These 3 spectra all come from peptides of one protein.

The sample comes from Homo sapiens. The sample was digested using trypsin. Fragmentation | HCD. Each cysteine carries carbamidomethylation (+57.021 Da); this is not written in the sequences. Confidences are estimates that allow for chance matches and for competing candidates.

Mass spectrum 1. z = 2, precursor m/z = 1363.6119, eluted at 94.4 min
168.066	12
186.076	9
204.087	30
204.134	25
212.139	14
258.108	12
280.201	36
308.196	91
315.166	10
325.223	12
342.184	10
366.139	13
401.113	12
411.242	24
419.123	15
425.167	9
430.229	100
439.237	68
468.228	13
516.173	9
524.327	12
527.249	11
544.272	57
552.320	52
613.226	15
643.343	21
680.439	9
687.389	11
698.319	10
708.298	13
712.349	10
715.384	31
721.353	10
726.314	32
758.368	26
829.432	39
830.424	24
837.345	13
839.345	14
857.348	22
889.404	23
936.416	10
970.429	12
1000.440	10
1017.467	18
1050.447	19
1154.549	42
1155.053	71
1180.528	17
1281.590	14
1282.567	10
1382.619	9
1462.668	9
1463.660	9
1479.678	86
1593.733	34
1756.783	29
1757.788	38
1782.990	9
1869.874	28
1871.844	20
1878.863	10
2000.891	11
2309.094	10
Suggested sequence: (ac)-DTCPPLMLYNPTTYQMDVNPEGK (0.99)
Explained peaks: 204.134 = y2, 308.196 = int(PPL), 315.166 = y3-18, 342.184 = int(PLM), 401.113 = b3-18, 419.123 = b3, 430.229 = y4, 439.237 = int(PPLM), 468.228 = int(CPPL), 516.173 = b4, 527.249 = y5-17, 544.272 = y5, 552.320 = int(PPLML), 613.226 = b5, 643.343 = y6, 698.319 = a6, 708.298 = b6-18, 715.384 = int(PPLMLY), 726.314 = b6, 758.368 = y7, 839.345 = b7-18, 857.348 = b7, 889.404 = y8, 970.429 = b8, 1000.440 = y9-17, 1017.467 = y9, 1154.549 = y20^2, 1155.053 = y20^2 M+1, 1180.528 = y10, 1281.590 = y11, 1382.619 = y12, 1462.668 = y13-17, 1463.660 = y13-17 M+1, 1479.678 = y13, 1593.733 = y14, 1756.783 = y15, 1757.788 = y15 M+1, 1869.874 = y16, 2000.891 = y17

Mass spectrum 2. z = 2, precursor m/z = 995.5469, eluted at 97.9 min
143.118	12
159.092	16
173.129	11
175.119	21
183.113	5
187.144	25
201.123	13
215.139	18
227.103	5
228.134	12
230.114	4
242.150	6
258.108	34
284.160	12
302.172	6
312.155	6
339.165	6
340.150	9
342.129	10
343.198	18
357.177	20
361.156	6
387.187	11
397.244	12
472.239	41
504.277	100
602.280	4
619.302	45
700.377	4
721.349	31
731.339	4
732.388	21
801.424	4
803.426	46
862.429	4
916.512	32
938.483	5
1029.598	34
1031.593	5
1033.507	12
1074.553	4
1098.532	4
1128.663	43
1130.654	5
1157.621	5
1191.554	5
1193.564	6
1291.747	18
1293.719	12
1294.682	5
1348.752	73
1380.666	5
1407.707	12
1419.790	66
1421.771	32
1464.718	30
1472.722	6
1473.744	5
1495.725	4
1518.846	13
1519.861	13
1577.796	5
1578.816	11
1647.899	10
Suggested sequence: TIQEVAGYVLIALN(deam)TVER (0.99)
Explained peaks: 173.129 = int(TV-28), 175.119 = y1, 183.113 = int(TV-18), 187.144 = a2, 201.123 = int(TV), 215.139 = b2, 228.134 = int(VAG), 230.114 = int(QE-28), 242.150 = int(IQ), 258.108 = int(QE), 339.165 = int(QEV-18), 343.198 = b3, 357.177 = int(QEV), 472.239 = b4, 504.277 = y4, 602.280 = y5-17, 619.302 = y5, 732.388 = y6, 803.426 = y7, 862.429 = b8, 916.512 = y8, 1029.598 = y9, 1128.663 = y10, 1348.752 = y12, 1419.790 = y13, 1518.846 = y14, 1519.861 = y14 M+1, 1647.899 = y15

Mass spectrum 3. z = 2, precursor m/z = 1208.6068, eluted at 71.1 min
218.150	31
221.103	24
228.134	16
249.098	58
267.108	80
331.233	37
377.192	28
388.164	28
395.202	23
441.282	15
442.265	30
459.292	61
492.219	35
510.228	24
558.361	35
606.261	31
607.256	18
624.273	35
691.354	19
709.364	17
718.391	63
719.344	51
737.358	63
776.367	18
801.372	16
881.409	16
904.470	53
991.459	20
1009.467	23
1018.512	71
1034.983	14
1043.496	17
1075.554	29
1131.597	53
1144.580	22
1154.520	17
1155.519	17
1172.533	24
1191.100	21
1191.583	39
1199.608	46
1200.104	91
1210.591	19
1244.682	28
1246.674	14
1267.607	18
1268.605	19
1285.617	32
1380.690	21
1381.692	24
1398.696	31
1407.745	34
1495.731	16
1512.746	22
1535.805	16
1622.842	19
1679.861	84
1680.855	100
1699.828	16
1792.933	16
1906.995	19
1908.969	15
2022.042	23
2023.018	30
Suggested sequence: EHKDNIGSQYLLNWCVQIAK (0.99)
Explained peaks: 218.150 = y2, 228.134 = int(NI), 249.098 = b2-18, 267.108 = b2, 331.233 = y3, 377.192 = b3-18, 388.164 = int(CVQ), 395.202 = b3, 441.282 = y4-18, 442.265 = y4-17, 459.292 = y4, 492.219 = b4-18, 510.228 = b4, 558.361 = y5, 606.261 = b5-18, 624.273 = b5, 709.364 = a6, 718.391 = y6, 719.344 = b6-18, 737.358 = b6, 776.367 = b7-18, 881.409 = b8, 904.470 = y7, 991.459 = b9-18, 1009.467 = b9, 1018.512 = y8, 1034.983 = b17-17^2, 1043.496 = b17^2, 1075.554 = y18^2, 1131.597 = y9, 1154.520 = b10-18, 1155.519 = b10-18 M+1, 1172.533 = b10, 1199.608 = p-18^2, 1200.104 = p-17^2, 1244.682 = y10, 1267.607 = b11-18, 1268.605 = b11-18 M+1, 1285.617 = b11, 1380.690 = b12-18, 1381.692 = b12-18 M+1, 1398.696 = b12, 1407.745 = y11, 1512.746 = b13, 1535.805 = y12, 1622.842 = y13, 1679.861 = y14, 1680.855 = y14 M+1, 1792.933 = y15, 1906.995 = y16

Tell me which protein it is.
Epidermal growth factor receptor (EGFR, P00533).

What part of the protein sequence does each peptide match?
TIQEVAGYVLIALNTVER (81-98), DTCPPLMLYNPTTYQMDVNPEGK (262-284), EHKDNIGSQYLLNWCVQIAK (804-823).

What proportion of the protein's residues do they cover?
61 of the 1210 residues, or 5%.